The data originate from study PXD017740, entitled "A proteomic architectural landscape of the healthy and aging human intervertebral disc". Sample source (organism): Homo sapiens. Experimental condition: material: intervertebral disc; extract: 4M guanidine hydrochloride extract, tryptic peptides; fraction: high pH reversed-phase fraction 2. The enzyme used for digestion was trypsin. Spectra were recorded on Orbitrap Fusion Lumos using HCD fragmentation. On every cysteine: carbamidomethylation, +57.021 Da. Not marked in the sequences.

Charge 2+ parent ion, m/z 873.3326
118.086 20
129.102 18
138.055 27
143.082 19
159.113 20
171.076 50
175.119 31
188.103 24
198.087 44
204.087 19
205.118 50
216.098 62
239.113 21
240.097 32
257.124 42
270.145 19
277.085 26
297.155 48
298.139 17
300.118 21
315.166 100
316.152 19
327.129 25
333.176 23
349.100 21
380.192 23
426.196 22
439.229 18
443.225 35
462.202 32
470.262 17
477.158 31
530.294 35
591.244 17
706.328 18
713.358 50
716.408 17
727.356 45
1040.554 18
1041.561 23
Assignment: NTVM[Oxidation]ECDACGMQQSV - firm
Molecular formula: C65H108N20O28S4
Mass error: -1.0 ppm
Share of listed intensity explained: 51%
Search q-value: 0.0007
From protein: Cartilage oligomeric matrix protein (COMP, P49747)
Neutral mass: 1744.651 Da
Peak identities: 315.166 [b3], 216.098 [b2], 205.118 [y2], 297.155 [b3-18], 198.087 [b2-18], 257.124 [internal QQ], 443.225 [y4-18], 462.202 [b4], 477.158 [internal CGMQ], 277.085 [internal M[Oxidation]E], 188.103 [a2], 333.176 [y3], 349.100 [internal CGM], 118.086 [y1], 316.152 [y3-17], 591.244 [b5], 298.139 [b3-17]